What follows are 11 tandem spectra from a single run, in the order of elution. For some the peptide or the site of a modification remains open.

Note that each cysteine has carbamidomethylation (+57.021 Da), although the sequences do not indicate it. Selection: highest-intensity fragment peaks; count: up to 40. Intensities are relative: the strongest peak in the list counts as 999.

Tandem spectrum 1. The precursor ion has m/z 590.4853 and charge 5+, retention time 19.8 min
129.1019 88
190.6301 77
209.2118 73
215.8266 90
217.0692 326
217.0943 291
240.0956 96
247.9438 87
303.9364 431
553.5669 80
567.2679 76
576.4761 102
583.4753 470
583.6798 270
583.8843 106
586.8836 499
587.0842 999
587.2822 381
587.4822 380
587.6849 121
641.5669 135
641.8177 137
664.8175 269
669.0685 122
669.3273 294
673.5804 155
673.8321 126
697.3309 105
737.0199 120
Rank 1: unassigned

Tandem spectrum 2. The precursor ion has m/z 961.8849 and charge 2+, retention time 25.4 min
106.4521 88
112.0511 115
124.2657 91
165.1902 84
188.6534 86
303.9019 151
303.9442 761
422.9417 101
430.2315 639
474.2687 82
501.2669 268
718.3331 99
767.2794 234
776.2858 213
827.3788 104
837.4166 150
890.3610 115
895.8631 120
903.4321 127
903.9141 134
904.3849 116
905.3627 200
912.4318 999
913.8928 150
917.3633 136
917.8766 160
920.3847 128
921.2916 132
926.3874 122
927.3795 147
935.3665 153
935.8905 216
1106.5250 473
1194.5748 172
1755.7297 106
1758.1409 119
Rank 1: not identified

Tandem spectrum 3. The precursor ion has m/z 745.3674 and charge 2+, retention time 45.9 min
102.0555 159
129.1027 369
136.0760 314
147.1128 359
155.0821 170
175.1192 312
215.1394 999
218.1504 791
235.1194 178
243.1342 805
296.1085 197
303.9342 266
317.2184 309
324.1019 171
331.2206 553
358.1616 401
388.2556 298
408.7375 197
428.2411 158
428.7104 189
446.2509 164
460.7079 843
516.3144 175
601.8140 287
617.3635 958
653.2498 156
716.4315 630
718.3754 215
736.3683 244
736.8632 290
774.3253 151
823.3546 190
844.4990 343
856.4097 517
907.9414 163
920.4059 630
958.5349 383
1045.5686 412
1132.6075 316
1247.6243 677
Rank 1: none found

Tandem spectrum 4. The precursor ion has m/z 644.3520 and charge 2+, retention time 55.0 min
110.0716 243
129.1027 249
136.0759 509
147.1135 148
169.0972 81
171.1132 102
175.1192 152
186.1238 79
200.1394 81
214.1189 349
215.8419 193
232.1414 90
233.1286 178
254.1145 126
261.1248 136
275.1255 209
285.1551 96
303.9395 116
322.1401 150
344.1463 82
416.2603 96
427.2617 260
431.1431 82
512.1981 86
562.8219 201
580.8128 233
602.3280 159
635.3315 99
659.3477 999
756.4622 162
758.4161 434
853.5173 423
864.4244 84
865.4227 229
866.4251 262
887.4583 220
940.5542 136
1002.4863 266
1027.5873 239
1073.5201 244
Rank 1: no reliable match
Part of the spectrum fits: VNADEVGGEALGR [z=2] - 175.1192 (y(1)), 214.1189 (b(2)), 232.1414 (y(2)), 285.1551 (b(3)), 416.2603 (y(4)), 602.3280 (y(6)), 659.3477 (y(7)), 758.4161 (y(8)), 887.4583 (y(9)), 1002.4863 (y(10)), 1073.5201 (y(11))

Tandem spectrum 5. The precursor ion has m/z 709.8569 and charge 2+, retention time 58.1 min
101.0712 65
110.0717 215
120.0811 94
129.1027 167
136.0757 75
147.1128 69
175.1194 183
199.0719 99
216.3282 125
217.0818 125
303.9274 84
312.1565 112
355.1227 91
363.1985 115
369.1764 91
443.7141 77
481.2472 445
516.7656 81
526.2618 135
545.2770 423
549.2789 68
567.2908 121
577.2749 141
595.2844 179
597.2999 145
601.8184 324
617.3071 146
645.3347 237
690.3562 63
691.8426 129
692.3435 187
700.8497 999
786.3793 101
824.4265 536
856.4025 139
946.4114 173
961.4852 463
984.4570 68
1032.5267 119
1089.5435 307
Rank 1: no reliable match

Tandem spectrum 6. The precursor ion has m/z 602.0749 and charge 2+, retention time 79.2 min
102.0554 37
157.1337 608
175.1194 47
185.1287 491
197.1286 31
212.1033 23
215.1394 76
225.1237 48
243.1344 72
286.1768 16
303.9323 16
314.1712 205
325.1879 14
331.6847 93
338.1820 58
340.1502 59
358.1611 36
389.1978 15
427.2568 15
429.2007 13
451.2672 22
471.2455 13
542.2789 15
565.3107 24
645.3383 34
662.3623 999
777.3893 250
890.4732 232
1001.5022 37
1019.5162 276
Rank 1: not identified
Part of the spectrum fits: ALELDPNLYR [z=2] - 175.1194 (y(1)), 185.1287 (b(2)), 314.1712 (b(3)), 338.1820 (y(2)), 427.2568 (b(4)), 451.2672 (y(3)), 542.2789 (b(5)), 565.3107 (y(4)), 662.3623 (y(5)), 777.3893 (y(6)), 890.4732 (y(7)), 1019.5162 (y(8))

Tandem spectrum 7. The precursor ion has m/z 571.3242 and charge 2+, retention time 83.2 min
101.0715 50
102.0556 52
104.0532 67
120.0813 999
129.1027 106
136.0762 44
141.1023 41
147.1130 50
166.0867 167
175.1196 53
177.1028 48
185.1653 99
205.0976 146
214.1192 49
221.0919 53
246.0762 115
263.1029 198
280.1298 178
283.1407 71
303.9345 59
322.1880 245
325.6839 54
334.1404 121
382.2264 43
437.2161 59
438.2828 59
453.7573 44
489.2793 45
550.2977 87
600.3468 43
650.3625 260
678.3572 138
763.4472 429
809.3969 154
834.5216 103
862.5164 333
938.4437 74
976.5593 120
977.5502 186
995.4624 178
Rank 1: no reliable match
Part of the spectrum fits: FGEMQLDFR [z=2] - 175.1196 (y(1)), 205.0976 (b(2)), 322.1880 (y(2)), 334.1404 (b(3)), 437.2161 (y(3)), 550.2977 (y(4)), 678.3572 (y(5)), 809.3969 (y(6)), 938.4437 (y(7)), 995.4624 (y(8))

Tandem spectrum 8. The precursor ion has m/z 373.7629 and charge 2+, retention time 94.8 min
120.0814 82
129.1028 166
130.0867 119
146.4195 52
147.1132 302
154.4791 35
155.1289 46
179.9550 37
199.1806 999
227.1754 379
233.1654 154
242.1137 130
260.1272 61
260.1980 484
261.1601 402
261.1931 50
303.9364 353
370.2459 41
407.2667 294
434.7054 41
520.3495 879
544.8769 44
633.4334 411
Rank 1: no confident match

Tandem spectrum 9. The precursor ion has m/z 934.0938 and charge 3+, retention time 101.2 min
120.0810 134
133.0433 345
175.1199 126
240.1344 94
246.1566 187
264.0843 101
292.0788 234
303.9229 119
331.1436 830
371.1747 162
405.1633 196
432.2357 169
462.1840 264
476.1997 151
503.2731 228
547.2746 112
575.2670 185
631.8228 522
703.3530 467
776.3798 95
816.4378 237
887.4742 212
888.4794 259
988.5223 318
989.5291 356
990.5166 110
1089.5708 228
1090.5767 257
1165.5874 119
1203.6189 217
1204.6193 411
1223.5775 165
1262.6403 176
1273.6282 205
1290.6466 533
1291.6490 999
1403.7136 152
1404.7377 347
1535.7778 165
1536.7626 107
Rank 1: unassigned
Part of the spectrum fits: AVCMLSNTTAIAEAWAR [z=2] - 175.1199 (y(1)), 246.1566 (y(2)), 331.1436 (b(3)), 432.2357 (y(3)), 462.1840 (b(4)), 503.2731 (y(4)), 575.2670 (b(5)), 703.3530 (y(6)), 816.4378 (y(7)), 887.4742 (y(8)), 988.5223 (y(9)), 1089.5708 (y(10)), 1203.6189 (y(11)), 1290.6466 (y(12))

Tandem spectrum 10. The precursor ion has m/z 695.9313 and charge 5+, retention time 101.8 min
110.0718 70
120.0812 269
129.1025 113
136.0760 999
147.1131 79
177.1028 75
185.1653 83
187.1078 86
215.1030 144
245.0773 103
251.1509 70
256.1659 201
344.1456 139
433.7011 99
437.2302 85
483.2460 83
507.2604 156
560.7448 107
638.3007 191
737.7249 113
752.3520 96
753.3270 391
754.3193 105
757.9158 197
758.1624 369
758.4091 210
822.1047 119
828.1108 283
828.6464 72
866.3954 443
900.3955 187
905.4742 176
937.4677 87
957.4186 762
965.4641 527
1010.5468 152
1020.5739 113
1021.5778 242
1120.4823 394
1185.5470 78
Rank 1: none found
Part of the spectrum fits: IHWWENVYGFDMSCIK [z=3] - 147.1131 (y(1)), 251.1509 (b(2)), 437.2302 (b(3)), 507.2604 (y(4)), 638.3007 (y(5)), 752.3520 (b(5)), 753.3270 (y(6)), 866.3954 (b(6)), 900.3955 (y(7)), 957.4186 (y(8)), 965.4641 (b(7)), 1120.4823 (y(9)), 1185.5470 (b(9))

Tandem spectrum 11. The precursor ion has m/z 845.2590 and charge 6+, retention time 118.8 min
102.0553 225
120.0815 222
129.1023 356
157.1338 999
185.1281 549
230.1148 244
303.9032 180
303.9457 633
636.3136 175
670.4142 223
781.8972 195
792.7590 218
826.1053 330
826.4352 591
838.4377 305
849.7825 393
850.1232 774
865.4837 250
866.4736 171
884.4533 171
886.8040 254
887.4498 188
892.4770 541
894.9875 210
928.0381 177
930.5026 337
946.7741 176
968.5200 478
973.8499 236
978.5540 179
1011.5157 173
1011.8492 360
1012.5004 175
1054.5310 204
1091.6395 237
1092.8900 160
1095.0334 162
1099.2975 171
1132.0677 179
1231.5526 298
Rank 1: unknown

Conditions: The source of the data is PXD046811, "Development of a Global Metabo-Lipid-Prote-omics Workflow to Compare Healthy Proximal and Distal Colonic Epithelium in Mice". Source organism: Mus musculus. Enzymatic digestion was performed using trypsin. Precursors were fragmented using HCD; instrument: Q Exactive HF-X.